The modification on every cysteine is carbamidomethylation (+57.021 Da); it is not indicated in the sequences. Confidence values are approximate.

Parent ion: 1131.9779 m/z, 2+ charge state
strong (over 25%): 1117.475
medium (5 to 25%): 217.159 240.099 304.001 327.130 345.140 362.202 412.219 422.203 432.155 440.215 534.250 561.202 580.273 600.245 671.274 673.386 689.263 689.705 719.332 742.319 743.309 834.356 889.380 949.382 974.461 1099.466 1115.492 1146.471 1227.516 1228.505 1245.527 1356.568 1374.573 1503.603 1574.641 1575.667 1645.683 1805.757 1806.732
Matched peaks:
240.099	b2-H2O
327.130	b3-H2O
345.140	b3
362.202	y3
432.155	int(CAAE)
440.215	b4-H2O
534.250	y5
600.245	b5-H2O
671.274	b6-H2O
719.332	y7
742.319	b7-H2O
743.309	b7-NH3
834.356	y8
889.380	b8
949.382	y9
1099.466	y11-H2O
1117.475	y11
1146.471	b10
1227.516	y12-H2O
1228.505	y12-NH3
1245.527	y12
1356.568	y13-H2O
1374.573	y13
1503.603	y14
1574.641	y15
1645.683	y16
Best candidate: EQSICAAEEQPADDGQGDTNK
Certainty: almost certain, 99%
Close rivals: none
Modified residues: only the fixed ones; Elemental formula: C88H139N27O41S; Theoretical neutral mass: 2261.9342 Da; Mass error: +3.1 ppm; Share of listed intensity explained: 75%; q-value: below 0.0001; Protein: Translocation protein SEC63 homolog (SEC63, A0AAA9TG38); Organism: Bos taurus; Residues whose order the peaks leave open: E1-S3, I4-C5, P11-A12, G15-Q16, G17-D18, T19-K21

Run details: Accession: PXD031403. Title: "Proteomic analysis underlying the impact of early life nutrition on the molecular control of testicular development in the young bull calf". Sample origin: Bos taurus. Sample details: material: testes parenchyma. Digestion was done with trypsin. Spectra were acquired by HCD fragmentation; the instrument was Q Exactive.